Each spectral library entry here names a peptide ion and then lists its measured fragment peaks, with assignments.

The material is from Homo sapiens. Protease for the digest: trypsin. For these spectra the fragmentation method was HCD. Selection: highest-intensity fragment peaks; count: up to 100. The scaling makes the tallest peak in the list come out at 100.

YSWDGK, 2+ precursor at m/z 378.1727
BEGIN PEAKS
	119.050 ... 10.1
	120.081 ... 2.5
	127.087 ... 1.0
	129.003 ... 1.2
	129.103 ... 26.5 "y1-H2O"
	130.087 ... 10.7 "y1-NH3"
	130.273 ... 1.0
	131.013 ... 1.1
	136.076 ... 100.0 "immonium Y"
	147.113 ... 13.6 "y1"
	153.768 ... 1.1
	159.092 ... 4.1 "immonium W"
	167.885 ... 1.3
	177.002 ... 1.6
	178.088 ... 14.4
	185.054 ... 1.4
	186.125 ... 7.5 "y2-H2O"
	187.108 ... 2.2 "y2-NH3"
	202.889 ... 1.5
	204.135 ... 38.8 "y2"
	223.109 ... 34.0 "a2"
	239.775 ... 1.7
	244.166 ... 4.0
	251.103 ... 14.1 "b2"
	274.120 ... 2.0 "SW internal"
	304.756 ... 1.9
	305.555 ... 1.9
	319.162 ... 13.1 "y3"
	359.268 ... 1.7
	385.222 ... 4.0
	412.927 ... 1.8
	426.784 ... 2.0
	498.305 ... 8.9
	505.241 ... 35.8 "y4"
	583.401 ... 9.7
	592.276 ... 50.8 "y5"
	611.391 ... 17.9
	685.632 ... 2.5
END PEAKS
P(correct): 99%

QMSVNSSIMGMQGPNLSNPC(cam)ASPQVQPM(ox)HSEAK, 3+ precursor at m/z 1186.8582
BEGIN PEAKS
	259.075 ... 11.1
	301.151 ... 11.8 "SVN internal"
	328.097 ... 9.3
	346.107 ... 28.8
	384.184 ... 6.7 "ASPQ internal"
	399.170 ... 36.2
	417.180 ... 36.6
	427.164 ... 44.3
	445.173 ... 55.2
	453.242 ... 5.9 "PQVQ internal"
	559.219 ... 59.5
	628.241 ... 9.6
	634.308 ... 53.6 "y11++"
	646.247 ... 100.0
	677.827 ... 42.1 "y12++"
	680.243 ... 7.2
	697.258 ... 38.7
	713.841 ... 8.1
	715.269 ... 8.3
	751.361 ... 8.4
	811.336 ... 7.2
	815.373 ... 78.1 "y7"
	828.356 ... 61.1
	841.884 ... 90.6 "y15++"
	846.359 ... 7.8
	898.911 ... 10.4 "y16++"
	899.404 ... 33.2
	925.406 ... 8.8 "y8-H2O"
	926.404 ... 11.0 "y8-NH3"
	942.418 ... 38.8 "y17++"
	977.393 ... 8.7
	981.751 ... 6.6
	1030.452 ... 8.6
	1034.425 ... 12.9
	1035.443 ... 8.6 "b10"
	1042.499 ... 7.6 "y9"
	1058.213 ... 9.0
	1083.416 ... 6.2
	1101.019 ... 9.8 "y21-CH4SO++"
	1104.506 ... 37.1 "y20++"
	1124.523 ... 7.8 "y21-NH3++"
	1133.024 ... 98.4 "y21++"
	1142.825 ... 16.8
	1143.069 ... 51.1
	1143.321 ... 40.4
	1157.028 ... 9.1
	1161.635 ... 10.7
	1161.952 ... 11.5
	1188.539 ... 26.9 "y22-NH3++"
	1197.053 ... 26.5 "y22++"
	1204.615 ... 8.4
	1259.076 ... 8.6 "y24-CH4SO++"
	1263.570 ... 11.6
	1267.615 ... 45.8 "y11"
	1282.601 ... 11.5
	1283.587 ... 7.8
	1291.088 ... 54.5 "y24++"
	1291.584 ... 96.7 "y24++ iso1"
	1324.586 ... 13.1
	1349.094 ... 9.3
	1350.555 ... 10.1
	1354.634 ... 12.5 "y12"
	1356.596 ... 58.4 "y25++"
	1365.646 ... 9.9
	1413.137 ... 11.7 "y26++"
	1413.642 ... 24.1 "y26++ iso1"
	1414.167 ... 19.7
	1414.621 ... 10.2
	1456.659 ... 20.2 "y27++"
	1472.147 ... 25.5
	1500.671 ... 24.1
	1557.192 ... 13.2 "y29++"
	1557.685 ... 27.6 "y29++ iso1"
	1558.207 ... 37.3
	1558.655 ... 13.0
	1675.714 ... 11.4
	1682.767 ... 20.3 "y15"
	1771.746 ... 7.3
END PEAKS
P(correct): 90%